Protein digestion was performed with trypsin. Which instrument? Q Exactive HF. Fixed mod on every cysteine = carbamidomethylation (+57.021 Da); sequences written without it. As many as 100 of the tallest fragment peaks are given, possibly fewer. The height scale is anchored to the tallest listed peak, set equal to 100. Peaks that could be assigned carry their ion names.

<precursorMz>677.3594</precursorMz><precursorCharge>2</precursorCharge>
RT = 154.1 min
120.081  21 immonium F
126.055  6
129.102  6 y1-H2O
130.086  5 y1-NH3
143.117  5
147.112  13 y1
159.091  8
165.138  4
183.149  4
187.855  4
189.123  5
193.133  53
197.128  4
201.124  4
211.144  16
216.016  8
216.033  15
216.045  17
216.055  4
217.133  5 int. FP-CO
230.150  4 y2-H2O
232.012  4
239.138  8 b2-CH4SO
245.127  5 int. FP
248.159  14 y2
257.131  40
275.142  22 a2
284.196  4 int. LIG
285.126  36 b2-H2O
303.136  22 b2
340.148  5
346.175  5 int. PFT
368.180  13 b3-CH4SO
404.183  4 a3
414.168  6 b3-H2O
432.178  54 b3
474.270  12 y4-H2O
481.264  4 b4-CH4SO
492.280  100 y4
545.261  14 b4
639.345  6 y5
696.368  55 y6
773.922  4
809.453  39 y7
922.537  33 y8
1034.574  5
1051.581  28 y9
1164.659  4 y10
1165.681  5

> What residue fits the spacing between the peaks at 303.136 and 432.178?
The peaks are 129.042 apart, matching glutamate (E) with residue mass 129.043.

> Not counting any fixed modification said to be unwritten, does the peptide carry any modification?
Yes, this peptide has acetylation on the N-terminus and oxidation on M1.

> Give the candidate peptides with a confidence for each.
(ac)-M(ox)LELIGFPFTK, 0.90

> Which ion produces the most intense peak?
m/z 492.280 is identified as y4, representing the last 4 residues (PFTK), charge 1+.